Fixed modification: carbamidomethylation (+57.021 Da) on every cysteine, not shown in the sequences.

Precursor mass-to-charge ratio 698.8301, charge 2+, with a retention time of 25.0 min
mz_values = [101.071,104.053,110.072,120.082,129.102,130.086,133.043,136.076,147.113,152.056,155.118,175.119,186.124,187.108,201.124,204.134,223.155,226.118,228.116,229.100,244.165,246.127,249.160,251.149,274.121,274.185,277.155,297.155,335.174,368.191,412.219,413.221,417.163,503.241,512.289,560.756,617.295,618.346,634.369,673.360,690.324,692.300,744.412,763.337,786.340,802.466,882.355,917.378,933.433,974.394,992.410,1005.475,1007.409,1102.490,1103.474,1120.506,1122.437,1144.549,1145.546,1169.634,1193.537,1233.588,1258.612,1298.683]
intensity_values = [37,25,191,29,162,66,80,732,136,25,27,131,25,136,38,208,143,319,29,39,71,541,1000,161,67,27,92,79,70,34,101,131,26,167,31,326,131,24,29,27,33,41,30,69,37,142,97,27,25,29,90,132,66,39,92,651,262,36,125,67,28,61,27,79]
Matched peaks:
  147.113 y1+ +K
  204.134 y2+ +G
  335.174 y3+ +M
  1005.475 y9+
  503.241 y9++
  1120.506 y10+ +D
  560.756 y10++
  1233.588 y11+ +I
  617.295 y11++
  277.155 b2+ +YI
  933.433 b8+
  1193.537 b10+ +EM
  129.102 y1-H2O+
  130.086 y1-NH3+
  186.124 y2-H2O+
  187.108 y2-NH3+
  1102.490 y10-H2O+
  1103.474 y10-NH3+
  249.160 a2+
  690.324 p-NH3++
  104.053 imm M
  136.076 imm Y
Rank 1: YIDGNVRDEMGK, 99%
Modified residues: none
Chemical formula: C58H93N17O21S
Calculated monoisotopic mass: 1395.6453 Da
Matched intensity: 54%
Bond coverage: 7 of 11
Protein's organism: Myxococcus xanthus
Order not shown by the fragments: G4-D8

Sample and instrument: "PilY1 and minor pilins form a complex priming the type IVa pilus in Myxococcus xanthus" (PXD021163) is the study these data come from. Source species: Myxococcus xanthus DK 1622. Experimental condition: strain: DK1622 derivative. Proteolysis was carried out with trypsin. Recorded on Q Exactive.